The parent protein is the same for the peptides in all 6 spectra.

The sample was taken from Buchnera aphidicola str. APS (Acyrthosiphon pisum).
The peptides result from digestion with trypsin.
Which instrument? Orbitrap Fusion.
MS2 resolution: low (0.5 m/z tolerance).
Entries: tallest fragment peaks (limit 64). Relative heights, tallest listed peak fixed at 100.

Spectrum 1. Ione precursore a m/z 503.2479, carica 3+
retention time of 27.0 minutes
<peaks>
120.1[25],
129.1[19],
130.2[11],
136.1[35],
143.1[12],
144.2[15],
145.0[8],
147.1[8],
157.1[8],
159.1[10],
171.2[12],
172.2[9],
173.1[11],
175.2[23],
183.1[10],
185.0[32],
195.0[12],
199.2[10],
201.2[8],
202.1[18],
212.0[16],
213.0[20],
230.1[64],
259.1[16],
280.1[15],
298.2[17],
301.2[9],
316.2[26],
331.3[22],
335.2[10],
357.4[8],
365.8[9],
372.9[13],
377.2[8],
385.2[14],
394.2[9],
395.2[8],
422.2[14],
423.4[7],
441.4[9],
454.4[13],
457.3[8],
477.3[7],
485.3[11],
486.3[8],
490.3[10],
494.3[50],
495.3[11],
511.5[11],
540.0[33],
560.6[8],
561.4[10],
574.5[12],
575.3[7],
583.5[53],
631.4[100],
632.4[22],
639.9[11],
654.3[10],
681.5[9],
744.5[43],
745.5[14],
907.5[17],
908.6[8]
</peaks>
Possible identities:
1) DNLSGNYIHYGVR	almost certain, 99%
Matched peaks: Imm-Y (136.1), y1-H2O (157.1), y1 (175.2), a2 (202.1), b2 (230.1), b6(2+) (301.2), y5(2+) (316.2), y3 (331.3), y6(2+) (372.9), y7(2+) (454.4), y4-NH3 (477.3), y4 (494.3), y4 isotope (495.3), y8(2+) (511.5), y9(2+) (540.0), y10(2+) (583.5), y5 (631.4), y5 isotope (632.4), y11(2+) (639.9), y6 (744.5), y6 isotope (745.5), y7 (907.5), y7 isotope (908.6)

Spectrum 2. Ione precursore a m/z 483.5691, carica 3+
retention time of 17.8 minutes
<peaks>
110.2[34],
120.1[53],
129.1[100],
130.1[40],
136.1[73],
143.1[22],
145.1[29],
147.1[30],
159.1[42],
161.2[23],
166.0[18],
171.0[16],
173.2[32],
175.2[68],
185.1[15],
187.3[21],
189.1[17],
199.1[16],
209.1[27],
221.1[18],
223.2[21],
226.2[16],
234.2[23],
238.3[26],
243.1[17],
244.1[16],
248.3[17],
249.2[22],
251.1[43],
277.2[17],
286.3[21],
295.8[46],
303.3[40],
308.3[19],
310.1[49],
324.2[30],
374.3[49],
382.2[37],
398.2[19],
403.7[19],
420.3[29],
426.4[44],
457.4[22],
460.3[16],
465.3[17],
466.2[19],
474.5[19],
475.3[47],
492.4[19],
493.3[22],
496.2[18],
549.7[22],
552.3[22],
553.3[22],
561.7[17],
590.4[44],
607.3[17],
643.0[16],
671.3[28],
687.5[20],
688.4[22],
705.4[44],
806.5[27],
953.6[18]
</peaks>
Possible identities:
1) TAHWFTDDTAKR	almost certain, 99%
Matched peaks: Imm-H (110.2), Imm-F (120.1), a2 (145.1), Imm-W (159.1), b2 (173.2), y1 (175.2), y4(2+) (238.3), y5(2+) (295.8), y2 (303.3), b3 (310.1), y3 (374.3), y7(2+) (403.7), y10(3+) (426.4), y4 (475.3), b4 (496.2), y5 (590.4), y6 (705.4), y7 (806.5), y8 (953.6)

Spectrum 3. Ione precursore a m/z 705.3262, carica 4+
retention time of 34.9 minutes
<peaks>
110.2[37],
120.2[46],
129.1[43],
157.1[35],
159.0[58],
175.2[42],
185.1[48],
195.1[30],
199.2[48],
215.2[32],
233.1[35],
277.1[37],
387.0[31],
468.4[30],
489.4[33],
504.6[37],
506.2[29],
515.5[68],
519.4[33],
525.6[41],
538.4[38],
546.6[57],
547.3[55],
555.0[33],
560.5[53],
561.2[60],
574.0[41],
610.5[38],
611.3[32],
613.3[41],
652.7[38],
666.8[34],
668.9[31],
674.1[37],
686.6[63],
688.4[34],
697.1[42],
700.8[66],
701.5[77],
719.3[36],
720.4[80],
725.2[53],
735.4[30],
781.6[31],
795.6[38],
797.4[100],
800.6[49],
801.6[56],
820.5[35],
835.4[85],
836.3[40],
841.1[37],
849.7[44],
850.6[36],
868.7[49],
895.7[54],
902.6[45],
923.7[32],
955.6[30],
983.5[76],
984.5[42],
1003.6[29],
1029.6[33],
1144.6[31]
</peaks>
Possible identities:
1) RFESYNWHVLDNIDGHDSESIER	almost certain, 99%
Matched peaks: Imm-H (110.2), Imm-F (120.2), a1 (129.1), y1-H2O (157.1), Imm-W (159.0), y1 (175.2), y9-H2O(2+) (506.2), b9(2+) (610.5), y12(2+) (686.6), y6 (720.4), b12(2+) (781.6), b6 (797.4), y14(2+) (800.6), y7 (835.4), y7 isotope (836.3), b14(2+) (895.7), a7 or y8-NH3 (955.6), b7 (983.5), b7 isotope (984.5), y9 (1029.6), y10 (1144.6)

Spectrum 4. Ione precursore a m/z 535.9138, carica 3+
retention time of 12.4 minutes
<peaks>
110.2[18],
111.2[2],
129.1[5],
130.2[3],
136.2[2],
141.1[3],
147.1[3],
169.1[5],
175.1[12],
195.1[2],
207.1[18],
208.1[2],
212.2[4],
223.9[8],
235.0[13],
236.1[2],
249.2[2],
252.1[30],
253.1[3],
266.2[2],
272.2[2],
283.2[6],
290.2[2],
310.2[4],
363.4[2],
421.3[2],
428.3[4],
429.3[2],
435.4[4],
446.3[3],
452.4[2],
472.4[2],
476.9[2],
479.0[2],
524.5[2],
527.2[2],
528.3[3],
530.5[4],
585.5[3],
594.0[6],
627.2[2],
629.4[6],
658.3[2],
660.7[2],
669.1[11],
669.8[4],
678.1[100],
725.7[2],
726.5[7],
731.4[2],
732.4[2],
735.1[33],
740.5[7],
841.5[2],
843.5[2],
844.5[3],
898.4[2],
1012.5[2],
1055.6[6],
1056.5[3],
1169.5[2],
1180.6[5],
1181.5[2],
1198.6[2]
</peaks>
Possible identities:
1) HNPANPNWNDRDR	almost certain, 99%
Matched peaks: Imm-H (110.2), y1 (175.1), b2-NH3 (235.0), b2 (252.1), y3-H2O (428.3), y3 (446.3), y9(2+) (594.0), y10(2+) (629.4), y11-H2O(2+) or y11-NH3(2+) (669.1), y11(2+) (678.1), y12(2+) (735.1)

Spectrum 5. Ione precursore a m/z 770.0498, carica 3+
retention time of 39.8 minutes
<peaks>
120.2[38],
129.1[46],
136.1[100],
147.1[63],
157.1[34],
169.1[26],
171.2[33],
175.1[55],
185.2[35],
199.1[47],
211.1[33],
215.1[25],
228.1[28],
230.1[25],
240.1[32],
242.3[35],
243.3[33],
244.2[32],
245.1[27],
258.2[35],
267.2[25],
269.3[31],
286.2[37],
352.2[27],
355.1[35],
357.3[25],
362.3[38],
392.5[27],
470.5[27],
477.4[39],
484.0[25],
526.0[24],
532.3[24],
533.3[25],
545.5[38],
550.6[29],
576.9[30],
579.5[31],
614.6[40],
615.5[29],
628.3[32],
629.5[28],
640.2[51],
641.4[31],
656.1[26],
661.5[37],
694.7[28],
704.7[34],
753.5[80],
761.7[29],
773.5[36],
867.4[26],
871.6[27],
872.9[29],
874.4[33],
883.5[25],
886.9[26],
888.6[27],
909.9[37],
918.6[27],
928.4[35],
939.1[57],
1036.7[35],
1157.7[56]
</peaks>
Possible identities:
1) SSEQLENISYGAYILYDSKK	almost certain, 99%
Matched peaks: y1-H2O (129.1), Imm-Y (136.1), y1 (147.1), b2-H2O (157.1), b2 (175.1), y3 (362.3), y4 (477.4), y10(2+) (579.5), y5 or b12(2+) (640.2), y12(2+) (704.7), y6 (753.5), b8-H2O (883.5), y16(2+) (939.1), y10 (1157.7)

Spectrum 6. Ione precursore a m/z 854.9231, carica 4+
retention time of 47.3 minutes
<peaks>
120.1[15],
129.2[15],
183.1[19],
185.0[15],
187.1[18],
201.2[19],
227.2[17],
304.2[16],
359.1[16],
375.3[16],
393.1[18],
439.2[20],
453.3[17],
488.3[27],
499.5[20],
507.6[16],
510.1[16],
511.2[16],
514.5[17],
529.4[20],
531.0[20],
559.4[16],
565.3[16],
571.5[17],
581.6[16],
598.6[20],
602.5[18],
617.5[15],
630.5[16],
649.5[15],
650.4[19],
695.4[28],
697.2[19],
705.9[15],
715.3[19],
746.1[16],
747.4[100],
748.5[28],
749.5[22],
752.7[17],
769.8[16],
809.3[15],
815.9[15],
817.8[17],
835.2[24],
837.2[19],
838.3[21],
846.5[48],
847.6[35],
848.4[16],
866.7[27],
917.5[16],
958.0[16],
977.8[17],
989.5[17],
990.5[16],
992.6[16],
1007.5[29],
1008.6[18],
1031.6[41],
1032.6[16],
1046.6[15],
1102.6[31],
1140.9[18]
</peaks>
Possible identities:
1) TPGHPETGETPGVETTTGPLGQGLANAVGMAIAER	almost certain, 99%
Matched peaks: y2 (304.2), b4 (393.1), y4 (488.3), y5 (559.4), b12(2+) (581.6), b14(2+) (695.4), b15(2+) (746.1), y7 (747.4), y7 isotope (748.5), y8 (846.5), y9 (917.5), b10-H2O (989.5), b10 (1007.5), b10 isotope (1008.6), y10 (1031.6), y10 isotope (1032.6), y11 (1102.6)

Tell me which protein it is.
Transketolase (tkt, P57195).

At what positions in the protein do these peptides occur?
HNPANPNWNDRDR (47-59), TPGHPETGETPGVETTTGPLGQGLANAVGMAIAER (97-131), TAHWFTDDTAKR (193-204), RFESYNWHVLDNIDGHDSESIER (204-226), DNLSGNYIHYGVR (398-410), SSEQLENISYGAYILYDSKK (529-548).

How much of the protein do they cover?
115 of 665 residues, which is 17%.